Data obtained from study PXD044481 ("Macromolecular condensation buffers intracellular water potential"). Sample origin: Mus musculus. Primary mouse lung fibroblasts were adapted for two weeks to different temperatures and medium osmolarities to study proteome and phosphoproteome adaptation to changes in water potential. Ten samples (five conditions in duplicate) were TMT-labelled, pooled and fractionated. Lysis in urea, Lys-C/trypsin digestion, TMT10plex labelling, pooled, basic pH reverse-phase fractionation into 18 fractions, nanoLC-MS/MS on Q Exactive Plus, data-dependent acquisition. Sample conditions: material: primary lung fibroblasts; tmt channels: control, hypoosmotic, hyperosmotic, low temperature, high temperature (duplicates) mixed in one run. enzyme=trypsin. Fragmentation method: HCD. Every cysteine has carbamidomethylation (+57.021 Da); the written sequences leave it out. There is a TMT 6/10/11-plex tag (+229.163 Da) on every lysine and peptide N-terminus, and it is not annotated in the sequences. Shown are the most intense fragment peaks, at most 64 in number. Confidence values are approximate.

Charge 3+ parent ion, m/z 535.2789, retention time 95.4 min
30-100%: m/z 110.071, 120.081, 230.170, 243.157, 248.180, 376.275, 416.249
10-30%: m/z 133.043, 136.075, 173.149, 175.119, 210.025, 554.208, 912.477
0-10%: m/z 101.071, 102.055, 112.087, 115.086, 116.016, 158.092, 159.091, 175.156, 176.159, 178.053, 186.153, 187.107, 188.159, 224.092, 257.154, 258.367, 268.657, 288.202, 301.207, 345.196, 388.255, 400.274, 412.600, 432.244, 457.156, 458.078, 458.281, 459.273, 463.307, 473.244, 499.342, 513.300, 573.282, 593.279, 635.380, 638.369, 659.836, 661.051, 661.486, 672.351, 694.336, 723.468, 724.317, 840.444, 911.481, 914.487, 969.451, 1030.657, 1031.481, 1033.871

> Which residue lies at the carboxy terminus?
Lysine, symbol K.

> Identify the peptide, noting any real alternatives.
WPPEDDVCK [very strong]

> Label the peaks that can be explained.
102.055  imm E
133.043  imm C(cam)
159.091  imm W
230.170  whole tag
268.657  y_2++
376.275  y_1
388.255  a_1
416.249  b_1
513.300  b_2
635.380  y_3
969.451  b_6

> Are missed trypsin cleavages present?
No site was missed.